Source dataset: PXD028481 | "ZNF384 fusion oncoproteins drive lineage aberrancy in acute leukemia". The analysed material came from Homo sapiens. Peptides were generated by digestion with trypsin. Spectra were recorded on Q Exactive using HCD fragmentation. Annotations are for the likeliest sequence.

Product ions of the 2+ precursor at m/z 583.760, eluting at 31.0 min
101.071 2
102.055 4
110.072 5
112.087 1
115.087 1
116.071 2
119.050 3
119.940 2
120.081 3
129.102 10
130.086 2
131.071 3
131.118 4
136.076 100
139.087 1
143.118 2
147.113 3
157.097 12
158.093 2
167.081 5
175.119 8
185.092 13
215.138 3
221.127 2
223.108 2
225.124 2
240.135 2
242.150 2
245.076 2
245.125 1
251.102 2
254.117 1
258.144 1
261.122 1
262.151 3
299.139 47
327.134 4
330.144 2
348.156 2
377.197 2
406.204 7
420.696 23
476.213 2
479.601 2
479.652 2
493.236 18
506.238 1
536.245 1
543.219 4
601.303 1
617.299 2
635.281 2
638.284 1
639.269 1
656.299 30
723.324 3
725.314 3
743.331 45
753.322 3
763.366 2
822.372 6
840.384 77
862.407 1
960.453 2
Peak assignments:
  175.119 y1
  262.151 y2
  406.204 y4
  493.236 y5
  656.299 y6
  743.331 y7
  840.384 y8
  420.696 y8^2+
  327.134 b2
  158.093 y1-NH3
  245.125 y2-NH3
  476.213 y5-NH3
  638.284 y6-H2O
  639.269 y6-NH3
  725.314 y7-H2O
  822.372 y8-H2O
  299.139 a2
  157.097 internal PS-CO
  167.081 internal PS-H2O
  185.092 internal PS
  223.108 internal SY-CO
  251.102 internal SY
  261.122 internal YP
  330.144 internal YPS-H2O
  348.156 internal YPS
  112.087 imm R-NH3
  136.076 imm Y
Candidate: YYPSYSGSSR (0.99)
Calculated mass: 1165.5040 Da
Cleavages seen: 7 of 9
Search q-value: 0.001
Stretches of unproven order: G7-S8